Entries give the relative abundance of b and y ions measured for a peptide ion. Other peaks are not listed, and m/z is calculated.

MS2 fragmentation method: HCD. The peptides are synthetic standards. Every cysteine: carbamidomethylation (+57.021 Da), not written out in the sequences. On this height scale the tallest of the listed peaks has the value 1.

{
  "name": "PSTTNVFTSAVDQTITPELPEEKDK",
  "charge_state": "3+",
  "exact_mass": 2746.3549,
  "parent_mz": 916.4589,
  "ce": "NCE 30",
  "peaks": {"147.113": [0.05, "y1"], "185.092": [0.14, "b2"], "262.140": [0.06, "y2"], "286.140": [0.08, "b3"], "387.187": [0.06, "b4"], "390.235": [0.08, "y3"], "429.732": [0.01, "y7++"], "501.230": [0.16, "b5"], "519.277": [0.09, "y4"], "542.780": [0.37, "y9++"], "593.304": [0.19, "y10++"], "600.299": [0.46, "b6"], "648.320": [0.03, "y5"], "649.846": [0.02, "y11++"], "700.369": [0.03, "y12++"], "745.373": [0.80, "y6"], "747.367": [0.17, "b7"], "764.399": [0.02, "y13++"], "821.912": [0.04, "y14++"], "848.415": [0.08, "b8"], "858.457": [0.23, "y7"], "871.446": [0.02, "y15++"], "906.965": [0.02, "y16++"], "935.447": [0.05, "b9"], "987.499": [0.07, "y8"], "1001.005": [0.05, "y18++"], "1006.484": [0.14, "b10"], "1074.539": [0.13, "y19++"], "1084.552": [1.00, "y9"], "1105.552": [0.11, "b11"], "1124.073": [0.03, "y20++"], "1181.095": [0.03, "y21++"], "1185.600": [0.56, "y10"], "1220.579": [0.10, "b12"], "1231.619": [0.02, "y22++"], "1282.142": [0.03, "y23++"], "1298.684": [0.18, "y11"], "1325.658": [0.04, "y24++"], "1348.638": [0.03, "b13"], "1399.731": [0.10, "y12"], "1449.686": [0.03, "b14"], "1527.790": [0.03, "y13"], "1642.817": [0.04, "y14"], "1741.885": [0.02, "y15"]}
}

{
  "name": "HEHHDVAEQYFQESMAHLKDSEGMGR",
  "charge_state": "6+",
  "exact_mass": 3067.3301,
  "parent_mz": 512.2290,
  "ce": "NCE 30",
  "peaks": {"175.119": [0.14, "y1"], "232.140": [0.08, "y2"], "267.109": [0.09, "b2"], "328.630": [0.39, "b5++"], "363.181": [0.06, "y3"], "378.165": [0.31, "b6++"], "404.168": [0.02, "b3"], "413.683": [0.53, "b7++"], "420.202": [0.34, "y4"], "440.203": [0.11, "y8++"], "473.555": [0.10, "y13+++"], "478.204": [0.69, "b8++"], "496.745": [0.12, "y9++"], "516.570": [0.03, "y14+++"], "541.227": [0.02, "b4"], "542.234": [1.00, "b9++"], "549.245": [0.09, "y5"], "565.275": [0.21, "y10++"], "600.793": [0.18, "y11++"], "623.765": [0.18, "b10++"], "636.277": [0.22, "y6"], "656.254": [0.10, "b5"], "666.313": [0.10, "y12++"], "709.829": [0.24, "y13++"], "751.304": [0.26, "y7"], "755.322": [0.16, "b6"], "774.351": [0.35, "y14++"], "826.359": [0.12, "b7"], "838.380": [0.07, "y15++"], "879.399": [0.24, "y8"], "955.402": [0.11, "b8"], "992.483": [0.12, "y9"], "1083.460": [0.03, "b9"]}
}

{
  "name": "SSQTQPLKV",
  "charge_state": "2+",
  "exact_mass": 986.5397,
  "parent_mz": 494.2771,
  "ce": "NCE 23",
  "peaks": {"118.086": [0.08, "y1"], "175.071": [0.26, "b2"], "246.181": [0.58, "y2"], "303.130": [0.11, "b3"], "359.265": [0.04, "y3"], "404.178": [0.22, "b4"], "407.245": [0.36, "y7++"], "435.738": [0.11, "b8++"], "450.761": [0.13, "y8++"], "456.318": [1.00, "y4"], "532.236": [0.38, "b5"], "584.377": [0.16, "y5"], "629.289": [0.04, "b6"], "685.424": [0.65, "y6"], "742.373": [0.42, "b7"], "813.483": [0.35, "y7"], "870.468": [0.08, "b8"], "900.515": [0.03, "y8"]}
}

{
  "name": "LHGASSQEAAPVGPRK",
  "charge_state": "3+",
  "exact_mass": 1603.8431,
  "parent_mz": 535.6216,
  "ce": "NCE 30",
  "peaks": {"147.113": [0.28, "y1"], "251.150": [0.81, "b2"], "327.208": [0.47, "y6++"], "362.727": [0.18, "y7++"], "405.691": [0.56, "b8++"], "441.209": [0.53, "b9++"], "457.288": [0.17, "y4"], "466.241": [0.16, "b5"], "649.347": [0.12, "y13++"], "653.409": [1.00, "y6"], "677.857": [0.75, "y14++"], "681.331": [0.17, "b7"], "724.446": [0.15, "y7"], "810.374": [0.25, "b8"], "881.411": [0.18, "b9"], "952.448": [0.15, "b10"]}
}

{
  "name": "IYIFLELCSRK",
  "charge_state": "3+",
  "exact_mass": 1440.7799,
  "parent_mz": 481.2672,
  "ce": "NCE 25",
  "peaks": {"147.113": [0.03, "y1"], "277.155": [0.21, "b2"], "453.247": [0.10, "y7++"], "526.781": [0.30, "y8++"], "550.277": [0.03, "y4"], "583.324": [1.00, "y9++"], "663.361": [0.04, "y5"], "664.855": [0.56, "y10++"], "792.403": [0.06, "y6"], "905.487": [0.07, "y7"], "1052.548": [0.03, "b8"], "1052.556": [0.03, "y8"]}
}

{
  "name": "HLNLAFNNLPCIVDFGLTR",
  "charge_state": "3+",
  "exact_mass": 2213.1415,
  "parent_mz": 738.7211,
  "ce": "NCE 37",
  "peaks": {"175.119": [0.15, "y1"], "251.150": [0.21, "b2"], "275.161": [0.03, "b5++"], "276.167": [0.05, "y2"], "348.695": [0.01, "b6++"], "365.193": [0.14, "b3"], "389.251": [0.03, "y3"], "405.716": [0.03, "b7++"], "446.272": [0.11, "y4"], "462.738": [0.10, "b8++"], "478.277": [0.25, "b4"], "519.280": [0.05, "b9++"], "549.314": [0.56, "b5"], "589.305": [0.09, "y10++"], "593.341": [0.78, "y5"], "696.383": [0.25, "b6"], "704.364": [0.01, "b12++"], "708.367": [0.28, "y6"], "807.436": [0.34, "y7"], "810.426": [0.26, "b7"], "920.520": [0.25, "y8"], "924.469": [0.37, "b8"], "925.485": [0.20, "y16++"], "1020.522": [0.04, "b18++"], "1037.553": [0.10, "b9"], "1080.551": [0.20, "y9"], "1134.605": [0.01, "b10"], "1177.603": [1.00, "y10"], "1290.688": [0.01, "y11"], "1294.636": [0.01, "b11"]}
}

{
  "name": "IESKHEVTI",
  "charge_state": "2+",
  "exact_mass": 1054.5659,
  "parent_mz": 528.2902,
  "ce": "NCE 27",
  "peaks": {"132.102": [0.20, "y1"], "233.150": [0.95, "y2"], "243.134": [0.60, "b2"], "362.685": [0.11, "b6++"], "407.227": [0.24, "y7++"], "412.219": [0.30, "b7++"], "462.743": [1.00, "b8++"], "471.748": [0.49, "y8++"], "595.320": [0.07, "b5"], "598.320": [0.11, "y5"], "724.362": [0.28, "b6"], "813.446": [0.74, "y7"], "823.431": [0.87, "b7"], "924.479": [0.20, "b8"], "942.489": [0.45, "y8"]}
}